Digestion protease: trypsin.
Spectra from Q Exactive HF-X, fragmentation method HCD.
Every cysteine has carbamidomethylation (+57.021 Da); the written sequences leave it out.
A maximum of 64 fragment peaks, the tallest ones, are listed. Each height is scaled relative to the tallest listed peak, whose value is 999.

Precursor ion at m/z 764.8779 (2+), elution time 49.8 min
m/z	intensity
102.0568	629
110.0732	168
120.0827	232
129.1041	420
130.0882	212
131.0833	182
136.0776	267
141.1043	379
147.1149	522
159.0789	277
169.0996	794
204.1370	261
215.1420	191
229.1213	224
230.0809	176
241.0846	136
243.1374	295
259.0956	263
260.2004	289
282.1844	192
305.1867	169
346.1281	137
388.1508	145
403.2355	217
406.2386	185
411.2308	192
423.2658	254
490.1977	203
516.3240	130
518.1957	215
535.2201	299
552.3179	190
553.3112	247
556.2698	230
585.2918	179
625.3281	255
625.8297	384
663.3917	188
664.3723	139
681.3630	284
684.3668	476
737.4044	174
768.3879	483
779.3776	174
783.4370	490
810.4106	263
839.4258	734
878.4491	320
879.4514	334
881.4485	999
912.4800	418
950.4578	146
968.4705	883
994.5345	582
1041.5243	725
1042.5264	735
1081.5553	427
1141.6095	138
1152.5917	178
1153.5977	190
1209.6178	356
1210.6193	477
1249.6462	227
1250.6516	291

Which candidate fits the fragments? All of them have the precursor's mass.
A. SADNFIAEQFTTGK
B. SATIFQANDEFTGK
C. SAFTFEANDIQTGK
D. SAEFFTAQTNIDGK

The answer is A, SADNFIAEQFTTGK.

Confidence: very strong
Fragment matches: 147.1149 [y1] | 204.1370 [y2] | 305.1867 [y3] | 406.2386 [y4] | 553.3112 [y5] | 681.3630 [y6] | 810.4106 [y7] | 881.4485 [y8] | 994.5345 [y9] | 1141.6095 [y10] | 159.0789 [b2] | 388.1508 [b4] | 535.2201 [b5] | 129.1041 [y1-H2O] | 130.0882 [y1-NH3] | 518.1957 [b5-NH3] | 131.0833 [a2] | 102.0568 [Imm-E] | 120.0827 [Imm-F]